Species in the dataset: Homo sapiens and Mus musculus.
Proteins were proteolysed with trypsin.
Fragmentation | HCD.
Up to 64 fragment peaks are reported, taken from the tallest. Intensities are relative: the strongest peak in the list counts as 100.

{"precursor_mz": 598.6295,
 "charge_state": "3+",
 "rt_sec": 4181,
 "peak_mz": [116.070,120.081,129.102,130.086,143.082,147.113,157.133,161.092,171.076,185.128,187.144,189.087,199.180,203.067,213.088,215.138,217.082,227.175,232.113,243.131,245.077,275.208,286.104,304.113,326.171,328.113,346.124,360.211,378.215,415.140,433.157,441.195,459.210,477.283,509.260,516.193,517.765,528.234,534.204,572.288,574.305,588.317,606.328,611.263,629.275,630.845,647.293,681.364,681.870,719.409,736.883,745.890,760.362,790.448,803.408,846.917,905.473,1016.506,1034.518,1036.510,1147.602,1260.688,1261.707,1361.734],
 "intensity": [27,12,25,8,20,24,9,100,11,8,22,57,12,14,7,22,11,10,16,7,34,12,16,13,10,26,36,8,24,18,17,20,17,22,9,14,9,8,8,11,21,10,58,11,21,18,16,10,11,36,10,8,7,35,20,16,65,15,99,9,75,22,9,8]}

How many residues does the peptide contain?
16 residues long.

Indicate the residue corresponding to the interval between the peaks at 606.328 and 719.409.
Gap: 113.081 | Match: leucine or isoleucine (L/I) | Residue mass: 113.084

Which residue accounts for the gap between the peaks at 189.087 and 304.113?
The residue mass of aspartate (D) is 115.027, which matches the gap of 115.026.

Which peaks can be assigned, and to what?
y(1) 147.113, y(2) 275.208, y(3) 378.215, y(4) 477.283, y(5) 606.328, y(6) 719.409, y(6)++ 360.211, y(7) 790.448, y(8) 905.473, y(9) 1034.518, y(9)++ 517.765, y(10) 1147.602, y(10)++ 574.305, y(11) 1260.688, y(11)++ 630.845, y(12) 1361.734, y(12)++ 681.364, y(13)++ 745.890, y(14)++ 803.408, y(15)++ 846.917, b(2) 189.087, b(3) 304.113, b(4) 433.157, b(5) 534.204, b(6) 647.293, b(7) 760.362, y(1)-H2O 129.102, y(1)-NH3 130.086, y(5)-H2O 588.317, y(9)-H2O 1016.506, y(13)-H2O++ 736.883, b(2)-H2O 171.076, b(3)-H2O 286.104, b(4)-H2O 415.140, b(5)-H2O 516.193, b(6)-H2O 629.275, a(2) 161.092, internal AI-CO 157.133, internal AI 185.128, internal TL-CO 187.144, internal LL-CO 199.180, internal SD 203.067, internal TL 215.138, internal DE-CO 217.082, internal LL 227.175, internal CK 232.113, internal DE 245.077, internal DET-H2O 328.113, internal DET 346.124, internal DETL 459.210, y(12)++ isotope 681.870

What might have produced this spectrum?
TSDETLLEDAIEVCKK
ID confidence: firm